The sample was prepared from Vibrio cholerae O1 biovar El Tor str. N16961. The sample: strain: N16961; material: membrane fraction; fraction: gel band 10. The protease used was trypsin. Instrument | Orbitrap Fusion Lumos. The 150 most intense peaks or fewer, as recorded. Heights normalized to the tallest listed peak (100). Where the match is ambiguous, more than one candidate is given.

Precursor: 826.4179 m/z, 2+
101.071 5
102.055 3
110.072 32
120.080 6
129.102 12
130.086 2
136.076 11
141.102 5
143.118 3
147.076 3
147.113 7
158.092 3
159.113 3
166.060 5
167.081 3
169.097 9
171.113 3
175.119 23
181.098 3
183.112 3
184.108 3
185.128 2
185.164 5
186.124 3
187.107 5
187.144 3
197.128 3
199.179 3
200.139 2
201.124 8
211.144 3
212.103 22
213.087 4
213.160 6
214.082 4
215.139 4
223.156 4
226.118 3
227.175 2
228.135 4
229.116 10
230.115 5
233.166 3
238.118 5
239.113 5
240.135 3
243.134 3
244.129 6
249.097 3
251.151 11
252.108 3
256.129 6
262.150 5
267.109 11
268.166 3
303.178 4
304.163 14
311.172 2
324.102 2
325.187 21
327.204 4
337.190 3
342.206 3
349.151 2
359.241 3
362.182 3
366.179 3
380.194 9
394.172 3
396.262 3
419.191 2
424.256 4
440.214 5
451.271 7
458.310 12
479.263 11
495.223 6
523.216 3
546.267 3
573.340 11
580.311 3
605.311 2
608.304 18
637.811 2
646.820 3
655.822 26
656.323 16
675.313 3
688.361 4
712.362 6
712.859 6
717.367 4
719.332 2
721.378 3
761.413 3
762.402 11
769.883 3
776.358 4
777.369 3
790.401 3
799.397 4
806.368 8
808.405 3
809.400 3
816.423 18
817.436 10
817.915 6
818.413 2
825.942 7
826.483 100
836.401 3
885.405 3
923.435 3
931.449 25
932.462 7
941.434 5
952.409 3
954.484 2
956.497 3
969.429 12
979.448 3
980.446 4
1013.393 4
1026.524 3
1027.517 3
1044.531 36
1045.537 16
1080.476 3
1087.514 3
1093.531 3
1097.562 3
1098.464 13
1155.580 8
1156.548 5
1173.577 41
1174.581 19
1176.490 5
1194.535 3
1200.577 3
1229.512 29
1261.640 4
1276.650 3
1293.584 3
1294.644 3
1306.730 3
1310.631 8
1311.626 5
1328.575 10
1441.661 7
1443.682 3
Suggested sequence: IDIHEIDQDDVLAR - 99%
Molecular formula: C70H114N20O26
Calculated monoisotopic mass: 1650.8213 Da
Explained intensity: 46%
Organism: Vibrio cholerae
Order not shown by the fragments: L12-A13
Fragment matches:
101.071 immonium Q
102.055 immonium E
110.072 immonium H
158.092 y1-NH3
175.119 y1
185.128 LA internal
185.164 VL-CO internal
201.124 a2
213.160 VL internal
215.139 EI-CO internal
223.156 IH-CO internal
229.116 b2
239.113 HE-CO internal
243.134 EI internal
249.097 HE-H2O internal
251.151 IH internal
267.109 HE internal
342.206 b3
359.241 y3
362.182 IHE-H2O internal
366.179 DIH internal
380.194 IHE internal
458.310 y4
479.263 b4
495.223 DIHE internal
573.340 y5
580.311 a5
608.304 b5
646.820 y11-H2O^2
655.822 y11^2
656.323 y11^2+i
688.361 y6
712.362 y12^2
712.859 y12^2+i
769.883 y13^2
799.397 y7-NH3
816.423 y7
817.915 p-NH3^2
818.413 p-NH3^2+i
931.449 y8
1026.524 y9-H2O
1044.531 y9
1045.537 y9+i
1155.580 y10-H2O
1156.548 y10-NH3
1173.577 y10
1174.581 y10+i
1194.535 b10
1293.584 b11
1310.631 y11
1311.626 y11+i